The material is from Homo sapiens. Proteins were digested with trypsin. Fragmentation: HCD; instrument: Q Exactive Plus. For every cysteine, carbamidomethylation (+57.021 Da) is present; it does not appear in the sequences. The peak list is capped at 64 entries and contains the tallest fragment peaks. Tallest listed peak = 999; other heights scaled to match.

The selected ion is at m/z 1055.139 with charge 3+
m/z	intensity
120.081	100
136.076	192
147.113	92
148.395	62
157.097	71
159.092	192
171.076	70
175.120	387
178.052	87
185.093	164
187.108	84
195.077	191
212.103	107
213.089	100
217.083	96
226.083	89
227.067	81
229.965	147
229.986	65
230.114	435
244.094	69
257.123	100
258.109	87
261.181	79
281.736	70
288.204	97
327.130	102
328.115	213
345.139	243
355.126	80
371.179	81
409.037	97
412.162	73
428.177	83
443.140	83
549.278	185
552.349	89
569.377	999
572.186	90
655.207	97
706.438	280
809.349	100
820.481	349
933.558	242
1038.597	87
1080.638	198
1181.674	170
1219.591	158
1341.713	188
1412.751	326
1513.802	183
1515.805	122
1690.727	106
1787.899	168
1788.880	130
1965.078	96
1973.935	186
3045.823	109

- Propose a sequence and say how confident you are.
  TQDTEDDEGAQWNCTACTFLNHPALIR
Estimated probability: 99%
Next best: none in contention

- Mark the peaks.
  120.08: imm. F
159.09: imm. W
175.12: y_1
212.10: b_2-H2O
213.09: b_2-NH3
217.08: int. DT
230.11: b_2
244.09: int. QD
257.12: int. GAQ
258.11: int. EGA
288.20: y_2
327.13: b_3-H2O
328.12: b_3-NH3
345.14: b_3
428.18: b_4-H2O
552.35: y_5-NH3
569.38: y_5
706.44: y_6
820.48: y_7
933.56: y_8
1080.64: y_9
1181.67: y_10
1341.71: y_11
1412.75: y_12
1513.80: y_13
1973.94: y_16

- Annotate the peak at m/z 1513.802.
  m/z 1513.802, ion y_13, the last 13 residues (TACTFLNHPALIR), charge 1+.